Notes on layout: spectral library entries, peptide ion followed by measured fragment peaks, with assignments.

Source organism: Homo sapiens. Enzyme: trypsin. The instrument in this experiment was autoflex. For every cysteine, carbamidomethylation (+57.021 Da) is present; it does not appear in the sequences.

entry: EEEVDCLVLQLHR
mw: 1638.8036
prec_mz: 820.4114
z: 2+
peakList:
  241.082: 105  # b2-H2O
  282.106: 173
  312.182: 201  # y2
  346.209: 192
  370.125: 178  # b3-H2O
  388.136: 295  # b3
  391.188: 102
  425.256: 269  # y3
  446.229: 103
  458.219: 211
  459.199: 170
  488.210: 101
  497.274: 98
  503.159: 99
  537.750: 120
  540.783: 98
  553.318: 423  # y4
  569.253: 174
  576.293: 98
  577.808: 116
  584.221: 214  # b5-H2O
  587.263: 245
  592.336: 113
  602.231: 205  # b5
  610.252: 134
  626.843: 140  # y10 2+
  634.331: 95
  646.797: 115
  655.868: 100
  666.396: 745  # y5
  679.339: 138
  682.340: 319
  691.364: 307  # y11 2+
  693.362: 138
  719.855: 153
  720.354: 391
  720.844: 111
  726.348: 98
  735.035: 96
  747.383: 102  # y12-NH3 2+
  762.895: 97
  763.871: 169
  765.475: 999  # y6
  766.405: 268
  786.346: 102
  789.393: 127
  804.419: 98
  811.404: 838  # precursor-H2O 2+
  811.869: 108
  811.895: 255  # precursor-NH3 2+
  812.880: 114
  818.353: 172
  825.380: 114
  847.374: 117
  875.349: 250  # b7
  878.558: 367  # y7
  898.417: 95
  943.503: 169
  973.484: 100
  1038.588: 263  # y8
  1067.574: 113
  1098.549: 140
  1153.608: 545  # y9
  1274.573: 109
Reliability: confident, 99%

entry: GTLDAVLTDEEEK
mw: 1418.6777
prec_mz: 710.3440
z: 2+
peakList:
  227.176: 47
  240.093: 45
  254.151: 86  # b3-H2O
  276.151: 44  # y2
  277.149: 54
  300.154: 90  # internal-LDA
  342.164: 44
  369.173: 48  # b4-H2O
  371.225: 62
  379.158: 55
  386.164: 50
  387.184: 289  # b4
  399.221: 89  # internal-LDAV
  400.222: 168
  430.224: 176  # a5
  440.212: 206  # b5-H2O
  450.236: 41
  458.219: 104  # b5
  481.240: 50
  492.224: 52
  503.166: 51
  512.272: 69
  516.224: 102  # y4-H2O
  527.284: 62
  529.296: 116  # a6
  534.239: 140  # y4
  539.280: 115  # b6-H2O
  539.316: 43
  557.289: 270  # b6
  559.267: 44
  559.294: 47
  559.361: 41
  575.270: 46
  588.242: 76
  603.310: 42
  649.261: 235  # y5
  652.366: 88  # b7-H2O
  670.367: 85  # b7
  676.862: 44
  678.324: 55
  692.872: 42
  700.889: 42
  701.342: 100  # precursor-H2O 2+
  717.288: 72
  732.304: 71  # y6-H2O
  750.312: 890  # y6
  752.336: 50
  771.412: 69  # b8
  772.428: 42
  782.412: 42
  845.375: 43
  845.395: 140  # y7-H2O
  849.459: 45
  850.488: 45
  863.396: 999  # y7
  866.410: 65
  895.493: 53
  920.469: 45
  920.515: 85
  962.464: 850  # y8
  1033.500: 440  # y9
  1033.534: 69
  1148.530: 689  # y10
  1261.620: 58  # y11
Reliability: confident, 99%